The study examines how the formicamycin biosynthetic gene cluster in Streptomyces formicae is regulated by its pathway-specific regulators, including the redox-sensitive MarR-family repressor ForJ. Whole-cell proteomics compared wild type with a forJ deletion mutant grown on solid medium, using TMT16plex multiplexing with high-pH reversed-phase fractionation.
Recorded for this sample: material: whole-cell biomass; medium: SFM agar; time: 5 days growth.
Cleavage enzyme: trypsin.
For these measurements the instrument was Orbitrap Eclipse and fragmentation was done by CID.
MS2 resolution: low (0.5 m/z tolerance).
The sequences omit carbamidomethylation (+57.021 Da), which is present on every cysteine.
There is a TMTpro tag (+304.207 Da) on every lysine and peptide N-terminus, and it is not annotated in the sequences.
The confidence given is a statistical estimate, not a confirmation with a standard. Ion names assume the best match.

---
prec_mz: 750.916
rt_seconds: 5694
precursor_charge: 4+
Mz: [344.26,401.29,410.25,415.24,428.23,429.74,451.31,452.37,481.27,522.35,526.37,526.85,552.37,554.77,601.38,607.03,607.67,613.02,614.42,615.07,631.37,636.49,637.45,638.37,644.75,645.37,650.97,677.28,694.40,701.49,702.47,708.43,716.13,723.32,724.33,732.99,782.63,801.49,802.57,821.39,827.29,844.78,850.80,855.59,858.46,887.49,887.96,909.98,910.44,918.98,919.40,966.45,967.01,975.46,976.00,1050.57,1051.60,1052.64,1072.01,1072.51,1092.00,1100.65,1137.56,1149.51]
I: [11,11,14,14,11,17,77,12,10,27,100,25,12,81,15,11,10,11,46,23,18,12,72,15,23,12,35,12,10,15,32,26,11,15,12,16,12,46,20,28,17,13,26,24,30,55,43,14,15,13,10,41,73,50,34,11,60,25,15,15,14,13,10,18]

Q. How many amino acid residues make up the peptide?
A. Residue count: 24.

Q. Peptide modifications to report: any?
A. Modifications to report: none.

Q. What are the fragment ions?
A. 451.31 = y1 +K, 637.45 = y2 +W, 708.43 = y3 +A, 855.59 = y4 +F, 428.23 = y4++, 1051.60 = y6 +PV, 526.37 = y6++, 887.49 = y13++, 966.45 = y15++ +GT, 1072.01 = y17++ +PN, 1100.65 = y18++ +G, 631.37 = b4, 702.47 = b5 +A, 801.49 = b6 +V, 858.46 = b7 +G, 918.98 = b17++, 975.46 = b18++ +I, 909.98 = b17-H2O++, 452.37 = y1 isotope, 638.37 = y2 isotope, 802.57 = b6 isotope

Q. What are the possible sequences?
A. AAAIAVGPNGTPDDPQGIPVFAWK (99%)

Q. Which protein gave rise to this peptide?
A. Adenosylhomocysteinase (ahcY, A0A291Q9P7), residues 91 to 114.

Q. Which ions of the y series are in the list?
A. y1, y2, y3, y4, y6, y13, y15, y17 and y18.

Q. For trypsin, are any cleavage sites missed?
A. No site was missed.

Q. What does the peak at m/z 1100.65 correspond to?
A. That's y18++ at m/z 1100.65, in other words the last 18 residues (GPNGTPDDPQGIPVFAWK), charge 2+.